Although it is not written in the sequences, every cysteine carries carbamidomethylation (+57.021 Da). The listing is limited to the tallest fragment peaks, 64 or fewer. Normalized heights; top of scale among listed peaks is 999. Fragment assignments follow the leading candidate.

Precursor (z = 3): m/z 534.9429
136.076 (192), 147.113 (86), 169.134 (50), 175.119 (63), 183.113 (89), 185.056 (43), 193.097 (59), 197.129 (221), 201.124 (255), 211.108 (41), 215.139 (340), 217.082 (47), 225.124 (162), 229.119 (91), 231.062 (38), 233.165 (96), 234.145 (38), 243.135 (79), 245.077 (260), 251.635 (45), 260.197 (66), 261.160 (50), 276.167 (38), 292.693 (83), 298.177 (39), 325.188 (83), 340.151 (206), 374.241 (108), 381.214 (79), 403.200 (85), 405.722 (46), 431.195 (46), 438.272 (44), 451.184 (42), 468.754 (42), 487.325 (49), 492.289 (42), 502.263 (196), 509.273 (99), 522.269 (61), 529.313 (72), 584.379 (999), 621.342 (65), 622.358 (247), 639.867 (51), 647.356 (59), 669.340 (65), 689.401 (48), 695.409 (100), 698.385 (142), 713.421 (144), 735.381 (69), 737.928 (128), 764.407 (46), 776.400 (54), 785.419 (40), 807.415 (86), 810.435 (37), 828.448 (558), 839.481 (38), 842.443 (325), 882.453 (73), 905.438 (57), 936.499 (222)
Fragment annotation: 175.119 y(1); 231.062 b(2); 251.635 y(4) 2+; 276.167 y(2); 502.263 y(4); 698.385 y(6); 905.438 b(8)
Putative peptide: DDASFQKLPVPETR (65%)
Measured neutral mass: 1601.807 Da

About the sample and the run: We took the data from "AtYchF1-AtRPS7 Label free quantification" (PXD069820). Sample origin: Arabidopsis thaliana. The sample: material: whole seedlings; time: 11 days old. Enzyme used for proteolysis: trypsin. These are HCD spectra acquired on Orbitrap Fusion Lumos.